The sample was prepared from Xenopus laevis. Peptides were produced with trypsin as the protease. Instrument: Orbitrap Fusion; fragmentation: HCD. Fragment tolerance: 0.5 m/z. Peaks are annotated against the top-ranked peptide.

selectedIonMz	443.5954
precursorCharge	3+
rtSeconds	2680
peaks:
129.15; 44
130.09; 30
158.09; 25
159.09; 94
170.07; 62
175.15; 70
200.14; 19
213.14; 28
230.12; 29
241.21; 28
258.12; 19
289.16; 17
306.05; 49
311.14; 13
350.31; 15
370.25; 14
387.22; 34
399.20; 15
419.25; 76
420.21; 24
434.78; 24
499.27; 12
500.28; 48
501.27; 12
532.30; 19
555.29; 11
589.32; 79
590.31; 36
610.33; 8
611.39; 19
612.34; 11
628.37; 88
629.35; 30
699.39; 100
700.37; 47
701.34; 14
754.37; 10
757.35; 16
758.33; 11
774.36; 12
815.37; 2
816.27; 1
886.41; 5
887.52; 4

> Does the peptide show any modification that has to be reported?
No modifications to list.

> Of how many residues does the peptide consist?
The peptide has 12 residues.

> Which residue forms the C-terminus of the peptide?
R, arginine.

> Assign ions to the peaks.
175.15 y1 +R | 306.05 y2 +M | 419.25 y3 +L | 532.30 y4 +L | 589.32 y5 +G | 774.36 y7 +GQ | 887.52 y8 +L | 200.14 b2 +AK | 555.29 b5 +ELL | 399.20 b8^2+ +GQG | 158.09 y1-17 | 289.16 y2-17 | 757.35 y7-17 | 311.14 b3-18 | 420.21 y3 isotope | 590.31 y5 isotope

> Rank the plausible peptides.
* AKELLGQGLLMR (confidence 0.99)

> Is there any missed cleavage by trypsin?
No cut occurred after K2, so the count is 1.

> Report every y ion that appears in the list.
y1, y2, y3, y4, y5, y7 and y8.

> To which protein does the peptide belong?
Eukaryotic translation initiation factor 3 subunit C (eif3c, Q4QR58), residues 644 to 655 (not unique: other genes encoding it, 3).

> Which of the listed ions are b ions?
b2, b5 and b8.